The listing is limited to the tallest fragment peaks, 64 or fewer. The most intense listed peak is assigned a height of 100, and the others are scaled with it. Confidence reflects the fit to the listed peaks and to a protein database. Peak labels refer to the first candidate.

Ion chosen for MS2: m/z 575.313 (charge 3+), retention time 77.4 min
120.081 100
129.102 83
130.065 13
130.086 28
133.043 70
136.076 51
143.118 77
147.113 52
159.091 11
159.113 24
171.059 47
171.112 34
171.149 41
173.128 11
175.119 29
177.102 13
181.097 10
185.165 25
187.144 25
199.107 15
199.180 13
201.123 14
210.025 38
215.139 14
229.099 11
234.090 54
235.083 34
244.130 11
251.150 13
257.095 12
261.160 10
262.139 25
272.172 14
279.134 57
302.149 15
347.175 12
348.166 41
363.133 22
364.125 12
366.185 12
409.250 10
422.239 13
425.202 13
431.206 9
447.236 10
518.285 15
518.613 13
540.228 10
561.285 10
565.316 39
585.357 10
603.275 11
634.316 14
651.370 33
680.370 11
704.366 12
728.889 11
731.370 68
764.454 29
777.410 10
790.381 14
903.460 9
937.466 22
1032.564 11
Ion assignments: 147.113 is y1 +K; 262.139 is y2 +N[Deamidated]; 425.202 is y3 +Y; 540.228 is y4 +D; 790.381 is y6 +HL; 903.460 is y7 +L; 680.370 is y11++; 728.889 is y12++ +P; 777.410 is y13++ +P; 518.613 is y13+++; 171.112 is b2 +GL; 129.102 is y1-H2O; 130.086 is y1-NH3; 244.130 is y2-H2O; 143.118 is a2; 651.370 is PPTLLE internal; 136.076 is imm Y
Hits:
- GLPPTLLELHLDYN[Deamidated]K: 0.99
Calculated mass: 1722.9192 Da; Bond coverage: 9 of 14; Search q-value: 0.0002; Protein match: Asporin (ASPN, Q9BXN1); Taxon: Homo sapiens; Neutral mass: 1722.917 Da

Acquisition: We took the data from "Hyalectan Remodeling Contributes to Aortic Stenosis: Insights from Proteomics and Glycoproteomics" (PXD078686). Taxonomy: Homo sapiens. Recorded for this sample: material: aortic valve leaflet; extract: 4 M guanidine hydrochloride extract (core matrisome), deglycosylated. The enzyme used for digestion was trypsin. Peptides were fragmented with HCD and the spectra were recorded on Q Exactive HF.